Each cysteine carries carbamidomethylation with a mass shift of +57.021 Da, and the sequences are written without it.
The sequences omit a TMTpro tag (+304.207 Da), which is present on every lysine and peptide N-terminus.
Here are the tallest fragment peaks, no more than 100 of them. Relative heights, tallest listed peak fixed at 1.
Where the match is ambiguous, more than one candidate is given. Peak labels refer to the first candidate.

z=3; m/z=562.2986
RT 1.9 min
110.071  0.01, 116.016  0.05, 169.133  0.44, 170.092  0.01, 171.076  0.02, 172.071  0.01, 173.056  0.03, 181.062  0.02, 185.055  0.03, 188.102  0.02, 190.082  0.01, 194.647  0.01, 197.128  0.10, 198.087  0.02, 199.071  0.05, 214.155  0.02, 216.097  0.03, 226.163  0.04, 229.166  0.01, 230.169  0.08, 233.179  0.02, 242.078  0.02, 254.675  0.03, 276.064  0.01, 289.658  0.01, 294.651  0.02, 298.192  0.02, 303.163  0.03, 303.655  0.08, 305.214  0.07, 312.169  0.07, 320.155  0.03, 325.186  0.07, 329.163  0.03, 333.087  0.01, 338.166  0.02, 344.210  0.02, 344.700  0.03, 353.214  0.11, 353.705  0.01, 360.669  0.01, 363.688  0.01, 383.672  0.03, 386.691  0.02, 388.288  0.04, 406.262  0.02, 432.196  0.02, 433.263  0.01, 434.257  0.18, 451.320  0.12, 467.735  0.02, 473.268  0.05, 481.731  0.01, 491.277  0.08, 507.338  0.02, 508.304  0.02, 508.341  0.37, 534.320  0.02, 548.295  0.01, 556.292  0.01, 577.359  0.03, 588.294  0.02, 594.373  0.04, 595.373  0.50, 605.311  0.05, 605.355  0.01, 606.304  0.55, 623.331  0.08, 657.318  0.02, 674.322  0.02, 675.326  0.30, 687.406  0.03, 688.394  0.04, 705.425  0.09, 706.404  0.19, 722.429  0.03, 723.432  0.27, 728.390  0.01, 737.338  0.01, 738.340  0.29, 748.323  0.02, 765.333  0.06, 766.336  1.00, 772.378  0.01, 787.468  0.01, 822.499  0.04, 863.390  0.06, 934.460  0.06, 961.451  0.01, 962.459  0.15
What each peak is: internal PV-28 at 169.133 | internal GD at 173.056 | internal QS-28 at 188.102 | internal PV at 197.128 | internal QS-18 at 198.087 | internal QS at 216.097 | y1^2 at 226.163 | y2^2 at 254.675 | internal DC at 276.064 | y3^2 at 298.192 | tag ion at 305.214 | internal PVQ at 325.186 | internal GDC at 333.087 | y4-18^2 at 353.214 | y4-17^2 at 353.705 | a1 at 406.262 | b1 at 434.257 | y1 at 451.320 | b2-18 at 473.268 | b2 at 491.277 | y2 at 508.341 | prec-18^3 at 556.292 | y3-18 at 577.359 | b3-18 at 588.294 | y3 at 595.373 | b3 at 606.304 | y4-18 at 705.425 | y4-17 at 706.404 | y4 at 723.432 | a4 at 738.340 | b4-18 at 748.323 | b4 at 766.336 | y5 at 822.499 | b5 at 863.390 | a6 at 934.460 | b6 at 962.459
Proposed peptide: EGDCPVQSGK (confidence 99%)
Elemental formula: C58[13C]14H119N15[15N]4O24S
Theoretical neutral mass: 1683.8747 Da
Intensity explained: 75%
Protein: Kininogen-1 (KNG1, P01042)
Organism: Homo sapiens
Neutral mass: 1683.874 Da

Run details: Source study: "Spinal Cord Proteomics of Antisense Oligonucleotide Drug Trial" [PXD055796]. Organism(s): Homo sapiens. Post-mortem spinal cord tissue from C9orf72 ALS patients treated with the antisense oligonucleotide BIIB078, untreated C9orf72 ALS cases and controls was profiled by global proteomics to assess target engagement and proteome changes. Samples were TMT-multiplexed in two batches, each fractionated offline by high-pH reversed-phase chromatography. Sample details: run type: fraction series; material: spinal cord tissue; extract: high-pH reversed-phase peptide fraction; fraction: 54. Enzyme used for proteolysis: trypsin. Precursors were fragmented using HCD; instrument: Orbitrap Astral.